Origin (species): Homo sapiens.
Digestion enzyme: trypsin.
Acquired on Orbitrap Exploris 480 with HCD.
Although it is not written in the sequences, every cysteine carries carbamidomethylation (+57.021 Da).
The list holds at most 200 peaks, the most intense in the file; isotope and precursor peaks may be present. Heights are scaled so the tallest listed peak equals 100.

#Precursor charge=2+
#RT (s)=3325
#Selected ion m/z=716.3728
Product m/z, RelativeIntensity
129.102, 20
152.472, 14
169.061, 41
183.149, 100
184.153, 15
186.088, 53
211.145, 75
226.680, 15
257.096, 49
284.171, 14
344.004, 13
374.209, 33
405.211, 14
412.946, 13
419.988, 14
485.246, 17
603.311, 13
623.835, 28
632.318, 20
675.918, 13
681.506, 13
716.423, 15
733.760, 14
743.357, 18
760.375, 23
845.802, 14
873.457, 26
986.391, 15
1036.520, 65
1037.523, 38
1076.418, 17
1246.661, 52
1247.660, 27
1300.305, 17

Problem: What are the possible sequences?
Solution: GQPIYIQFSNHK [0.99]

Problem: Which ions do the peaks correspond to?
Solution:
PI-CO internal	183.149
PI internal	211.145
y8+	1036.520
b2+	186.088
y10+	1246.661
b2-NH3+	169.061
y8+ M+1	1037.523
PIY internal	374.209
y10++	623.835
y10+ M+1	1247.660
y7+	873.457
y6+	760.375
y1-H2O+	129.102
y5+	632.318
y6-NH3+	743.357
y4+	485.246
PI-CO internal M+1	184.153
y2+	284.171
YIQ internal	405.211

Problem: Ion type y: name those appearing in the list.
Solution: y2, y4, y5, y6, y7, y8 and y10.

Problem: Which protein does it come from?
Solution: Polypyrimidine tract-binding protein 1 (PTBP1, P26599), residues 123 to 134.

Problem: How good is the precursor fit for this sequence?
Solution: Calculation gives m/z 716.3726, hence an error of +0.3 ppm.